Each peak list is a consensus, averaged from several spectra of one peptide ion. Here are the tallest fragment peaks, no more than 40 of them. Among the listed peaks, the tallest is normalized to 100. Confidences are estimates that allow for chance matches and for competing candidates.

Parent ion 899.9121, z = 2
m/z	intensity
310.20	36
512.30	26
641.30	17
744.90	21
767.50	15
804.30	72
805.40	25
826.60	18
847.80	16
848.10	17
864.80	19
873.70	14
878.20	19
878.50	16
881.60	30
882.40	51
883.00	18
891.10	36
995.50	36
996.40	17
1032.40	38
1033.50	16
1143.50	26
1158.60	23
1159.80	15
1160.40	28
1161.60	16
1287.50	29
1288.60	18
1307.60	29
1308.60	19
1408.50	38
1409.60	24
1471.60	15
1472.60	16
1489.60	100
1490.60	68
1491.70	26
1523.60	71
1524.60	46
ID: FKDTFQEVYESDYK
Match probability: 99%
Modified residues: none
Formula: C83H115N17O28
Monoisotopic mass: 1797.8097 Da
Matched intensity: 79%
Cleavages seen: 10 of 13
From protein: Probable isocitrate dehydrogenase [NADP], mitochondrial (idp1, O14254)
Protein's organism: Schizosaccharomyces pombe
Order taken from the database: E7-V8, S11-D12, Y13-K14
Assigned peaks:
- 310.20: y2
- 512.30: y4
- 641.30: y5
- 767.50: b6
- 804.30: y6
- 805.40: y6 isotope
- 826.60: y13++
- 878.50: b7-H2O
- 891.10: prec-H2O++
- 995.50: b8
- 996.40: b8 isotope
- 1032.40: y8
- 1033.50: y8 isotope
- 1143.50: y9-NH3
- 1158.60: b9
- 1160.40: y9
- 1161.60: y9 isotope
- 1287.50: b10
- 1288.60: b10 isotope
- 1307.60: y10
- 1308.60: y10 isotope
- 1408.50: y11
- 1409.60: y11 isotope
- 1471.60: b12-H2O
- 1472.60: b12-NH3
- 1489.60: b12
- 1490.60: b12 isotope
- 1523.60: y12
- 1524.60: y12 isotope

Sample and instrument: Species sampled: Schizosaccharomyces pombe. Ions fragmented via CID. Low-resolution MS/MS; allow 0.5 m/z on fragment masses.